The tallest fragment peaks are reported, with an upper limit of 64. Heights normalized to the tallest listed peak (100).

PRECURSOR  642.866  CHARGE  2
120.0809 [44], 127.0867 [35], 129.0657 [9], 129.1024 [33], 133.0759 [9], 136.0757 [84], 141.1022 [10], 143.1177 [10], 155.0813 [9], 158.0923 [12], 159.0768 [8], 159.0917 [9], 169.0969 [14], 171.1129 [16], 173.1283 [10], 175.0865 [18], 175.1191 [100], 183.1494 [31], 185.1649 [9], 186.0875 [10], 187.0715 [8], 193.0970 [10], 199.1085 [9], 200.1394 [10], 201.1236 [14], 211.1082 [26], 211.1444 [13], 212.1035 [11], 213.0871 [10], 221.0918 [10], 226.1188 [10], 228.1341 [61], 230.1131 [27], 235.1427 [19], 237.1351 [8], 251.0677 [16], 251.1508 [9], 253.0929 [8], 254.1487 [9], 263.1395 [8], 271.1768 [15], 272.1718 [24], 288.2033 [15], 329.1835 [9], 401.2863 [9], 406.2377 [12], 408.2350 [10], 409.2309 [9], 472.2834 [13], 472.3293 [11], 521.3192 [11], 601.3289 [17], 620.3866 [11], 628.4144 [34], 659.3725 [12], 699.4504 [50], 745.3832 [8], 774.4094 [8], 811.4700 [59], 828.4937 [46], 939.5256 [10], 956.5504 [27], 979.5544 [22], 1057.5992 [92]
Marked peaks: y1 = 175.1191, y2 = 288.2033, y3 = 401.2863, y4 = 472.3293, y6 = 628.4144, y7 = 699.4504, y8 = 828.4937, y9 = 956.5504, y10 = 1057.5992, b2 = 228.1341, b3 = 329.1835, y1-17 = 158.0923, y2-17 = 271.1768, y8-17 = 811.4700, y8-17(2+) = 406.2377, y9-17 = 939.5256, b2-17 = 211.1082, a2 = 200.1394, int. AG = 129.0657, int. VA-28 = 143.1177, int. VA = 171.1129, int. QT-18 = 212.1035, int. QT = 230.1131
Ranking:
  VQTQEAGVALLR (confidence 99%)
PTMs: none
Formula: C55H97N17O18
Calculated mass: 1283.7197 Da
Explained intensity: 51%
Cleavages seen: 9 of 11
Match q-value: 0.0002
From protein: LRRK2 ARM repeat domain-containing protein (PTSG_03413, F2U547)
Taxon: Salpingoeca rosetta

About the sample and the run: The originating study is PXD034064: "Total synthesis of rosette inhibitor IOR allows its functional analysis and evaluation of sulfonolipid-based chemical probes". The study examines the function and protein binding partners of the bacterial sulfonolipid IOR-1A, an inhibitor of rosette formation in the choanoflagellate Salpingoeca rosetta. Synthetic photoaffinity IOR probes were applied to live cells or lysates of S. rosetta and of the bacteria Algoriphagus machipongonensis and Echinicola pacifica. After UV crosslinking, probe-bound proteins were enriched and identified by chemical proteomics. The peptides result from digestion with trypsin.